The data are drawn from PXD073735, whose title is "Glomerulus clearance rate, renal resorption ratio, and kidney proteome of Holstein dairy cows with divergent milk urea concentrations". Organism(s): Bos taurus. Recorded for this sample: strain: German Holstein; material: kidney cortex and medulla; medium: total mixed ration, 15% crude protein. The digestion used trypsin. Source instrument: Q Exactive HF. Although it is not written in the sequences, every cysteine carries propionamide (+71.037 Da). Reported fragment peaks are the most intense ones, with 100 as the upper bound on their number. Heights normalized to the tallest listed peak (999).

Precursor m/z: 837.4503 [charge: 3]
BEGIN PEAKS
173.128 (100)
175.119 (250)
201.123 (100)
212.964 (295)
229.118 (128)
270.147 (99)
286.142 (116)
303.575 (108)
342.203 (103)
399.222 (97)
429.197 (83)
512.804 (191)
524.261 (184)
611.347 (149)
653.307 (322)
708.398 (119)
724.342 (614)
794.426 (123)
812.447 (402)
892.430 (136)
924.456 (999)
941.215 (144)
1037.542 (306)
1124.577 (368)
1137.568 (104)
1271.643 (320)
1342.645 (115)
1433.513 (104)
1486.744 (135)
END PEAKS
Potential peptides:
#1 VALDAASLALVGSAFSISLAEMFAR, 90%
Modifications: none; Mass error: +1.6 ppm; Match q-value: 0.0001; Protein match: Solute carrier family 26 member 1 (SLC26A1, A0A3Q1M3P2); Protein positions: 485-509; Observed mass: 2509.329 Da; Residues whose order the peaks leave open: V1-D4, A5-A9, L10-V11, G12-A14, S18-L19, M22-A24
Explained peaks:
y8: 924.46
y6: 724.34
b9: 812.45
y10: 1124.58
y5: 653.31
y11: 1271.64
y9: 1037.54
y1: 175.12
y4: 524.26
y14: 1486.74
internal LD: 229.12
internal SL-CO: 173.13
internal SL: 201.12
b4: 399.22